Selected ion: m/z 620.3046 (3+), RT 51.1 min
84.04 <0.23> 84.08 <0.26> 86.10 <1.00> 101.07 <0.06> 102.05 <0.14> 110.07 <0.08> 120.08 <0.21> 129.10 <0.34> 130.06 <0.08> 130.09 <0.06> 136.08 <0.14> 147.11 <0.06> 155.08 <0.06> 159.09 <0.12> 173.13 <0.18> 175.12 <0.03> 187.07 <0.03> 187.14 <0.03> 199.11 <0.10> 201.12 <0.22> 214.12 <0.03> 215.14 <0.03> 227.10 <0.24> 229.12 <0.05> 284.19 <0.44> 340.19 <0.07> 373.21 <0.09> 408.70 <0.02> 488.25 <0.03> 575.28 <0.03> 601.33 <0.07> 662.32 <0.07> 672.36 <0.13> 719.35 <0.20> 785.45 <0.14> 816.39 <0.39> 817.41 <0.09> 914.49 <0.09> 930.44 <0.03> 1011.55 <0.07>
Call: SLGEVEWELPGSGSQQR
Conf.: 0.90
Mods: none | Molecular formula: C79H123N23O29 | Calculated mass: 1857.8857 Da | Precursor mass error: +3.4 ppm | Intensity explained: 49% | Cleavages seen: 7 of 16 | Organism: Mus musculus | Neutral mass: 1857.892 Da | Order taken from the database: S1-L2, G3-E8, G13-Q16
Peak identities:
y1+ 175.12
y5+ 575.28
y6+ 662.32
y7+ 719.35
y8+ 816.39
y8++ 408.70
b2+ 201.12
b8+ 930.44
a2+ 173.13
int ELP 340.19
Imm-E-H2O 84.04
Imm-L/I 86.10
Imm-Q 101.07
Imm-E 102.05
Imm-W 159.09

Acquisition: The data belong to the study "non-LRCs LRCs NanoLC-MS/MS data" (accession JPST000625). The sample derives from Mus musculus. Peptides were produced with trypsin as the protease. The instrument was Q Exactive.